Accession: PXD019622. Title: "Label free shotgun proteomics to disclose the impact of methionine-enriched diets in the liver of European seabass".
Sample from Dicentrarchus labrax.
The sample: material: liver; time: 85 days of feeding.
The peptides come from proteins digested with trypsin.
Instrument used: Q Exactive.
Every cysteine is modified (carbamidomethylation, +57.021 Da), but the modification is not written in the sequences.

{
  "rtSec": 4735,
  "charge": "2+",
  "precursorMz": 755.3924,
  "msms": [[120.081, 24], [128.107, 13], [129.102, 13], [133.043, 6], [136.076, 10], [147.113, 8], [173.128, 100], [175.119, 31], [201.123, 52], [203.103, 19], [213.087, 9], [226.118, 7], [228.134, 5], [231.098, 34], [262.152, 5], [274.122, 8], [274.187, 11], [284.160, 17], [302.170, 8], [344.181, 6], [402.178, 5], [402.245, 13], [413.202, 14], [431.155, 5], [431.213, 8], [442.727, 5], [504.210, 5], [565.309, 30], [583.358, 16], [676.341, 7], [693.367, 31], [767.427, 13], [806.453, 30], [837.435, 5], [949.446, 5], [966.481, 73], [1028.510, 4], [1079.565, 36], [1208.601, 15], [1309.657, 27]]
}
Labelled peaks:
133.04 Imm-C(cam)
136.08 Imm-Y
173.13 a2
175.12 y1
201.12 b2
203.10 internal-TE-CO
213.09 internal-TE-H2O
228.13 internal-QV
231.10 internal-TE
274.12 internal-LC
274.19 y2
284.16 b3-H2O
302.17 b3
344.18 internal-TEL
402.18 internal-CLQ
402.25 y3
413.20 b4-H2O
431.21 b4
504.21 internal-TELC
565.31 y4
676.34 y5-NH3
693.37 y5
806.45 y6
949.45 y7-NH3
966.48 y7
1079.57 y8
1208.60 y9
1309.66 y10
Ranked matches:
* TVTELCLQYQVR (0.99)
Modified residues: only the fixed ones; Error: +3.0 ppm; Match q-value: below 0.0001